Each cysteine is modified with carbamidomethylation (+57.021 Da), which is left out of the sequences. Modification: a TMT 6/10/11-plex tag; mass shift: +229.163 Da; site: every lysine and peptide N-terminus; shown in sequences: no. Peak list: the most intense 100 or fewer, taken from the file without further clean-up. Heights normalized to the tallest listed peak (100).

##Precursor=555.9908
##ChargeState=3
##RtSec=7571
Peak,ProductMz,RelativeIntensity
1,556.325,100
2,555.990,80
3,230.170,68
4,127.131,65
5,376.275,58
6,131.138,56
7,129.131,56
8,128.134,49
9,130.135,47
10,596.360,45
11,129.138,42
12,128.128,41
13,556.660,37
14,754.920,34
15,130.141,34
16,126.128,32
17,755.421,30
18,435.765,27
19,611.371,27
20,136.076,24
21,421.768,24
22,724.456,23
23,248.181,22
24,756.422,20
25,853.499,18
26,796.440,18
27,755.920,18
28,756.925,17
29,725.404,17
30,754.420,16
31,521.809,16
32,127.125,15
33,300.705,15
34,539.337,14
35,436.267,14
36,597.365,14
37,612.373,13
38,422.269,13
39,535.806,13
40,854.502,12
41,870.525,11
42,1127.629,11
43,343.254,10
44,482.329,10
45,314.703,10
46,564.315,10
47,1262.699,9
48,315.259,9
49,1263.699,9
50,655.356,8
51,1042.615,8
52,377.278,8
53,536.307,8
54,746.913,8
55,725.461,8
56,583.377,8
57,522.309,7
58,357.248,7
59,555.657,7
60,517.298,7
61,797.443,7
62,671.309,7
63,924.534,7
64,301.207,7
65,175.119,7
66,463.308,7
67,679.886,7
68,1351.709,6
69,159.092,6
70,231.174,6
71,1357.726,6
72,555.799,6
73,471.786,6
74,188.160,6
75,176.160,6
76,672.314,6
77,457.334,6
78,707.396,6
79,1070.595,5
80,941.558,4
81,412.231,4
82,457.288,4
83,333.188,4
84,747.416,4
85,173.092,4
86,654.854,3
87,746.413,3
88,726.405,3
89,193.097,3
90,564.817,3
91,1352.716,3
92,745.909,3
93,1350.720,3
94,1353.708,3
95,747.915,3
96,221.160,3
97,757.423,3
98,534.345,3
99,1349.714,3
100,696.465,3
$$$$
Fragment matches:
y1: 376.28
y2: 539.34
y3: 596.36
y4: 725.40
y5: 796.44
b1: 343.25
b3^2: 314.70
b5: 870.53
b5^2: 435.77
b6: 941.56
b7: 1070.60
b7^2: 535.81
b8: 1127.63
b8^2: 564.32
y4-18: 707.40
b2-17: 482.33
b3-17: 611.37
b4-17: 724.46
b5-17: 853.50
b6-17: 924.53
a1: 315.26
a7: 1042.62
p^3: 555.99
immonium Y: 136.08
intact tag: 230.17
reporter: 126.13
reporter: 127.13
reporter: 127.13
reporter: 128.13
reporter: 128.13
reporter: 129.13
reporter: 129.14
reporter: 130.14
reporter: 130.14
reporter: 131.14
intact tag 13C: 231.17
y1 13C: 377.28
b5^2 13C: 436.27
b7^2 13C: 536.31
p^3 13C: 556.33
p^3 13C2: 556.66
b8^2 13C: 564.82
y3 13C: 597.37
b3-17 13C: 612.37
b4-17 13C: 725.46
y4 13C: 726.41
y5 13C: 797.44
b5-17 13C: 854.50
Proposed peptides:
1. LRELEAEGYK (confidence 0.99)
Modified residues: only the fixed ones
Formula: C69[13C]8H126N16[15N]2O22
Precursor mass error: +0.2 ppm
Intensity explained: 73%
From protein: Bifunctional polynucleotide phosphatase/kinase (PNKP, Q96T60)
Position in protein: 203-212
Neutral mass: 1664.951 Da
Stretches of unproven order: R2-E3, L4-E5

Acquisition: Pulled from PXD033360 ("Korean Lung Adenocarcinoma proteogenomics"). The sample was obtained from Homo sapiens. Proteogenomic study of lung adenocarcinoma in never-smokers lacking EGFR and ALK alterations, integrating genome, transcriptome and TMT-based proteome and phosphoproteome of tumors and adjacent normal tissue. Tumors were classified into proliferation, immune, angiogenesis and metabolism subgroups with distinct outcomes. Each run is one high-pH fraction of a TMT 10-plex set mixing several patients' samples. The sample: material: lung tissue; clinical group: never-smoker lung adenocarcinoma without EGFR or ALK alteration; extract: tryptic peptides, high-pH reversed-phase fraction, global proteome; fraction: 15. Protein cleavage by trypsin. Instrument: Q Exactive (fragmentation by HCD).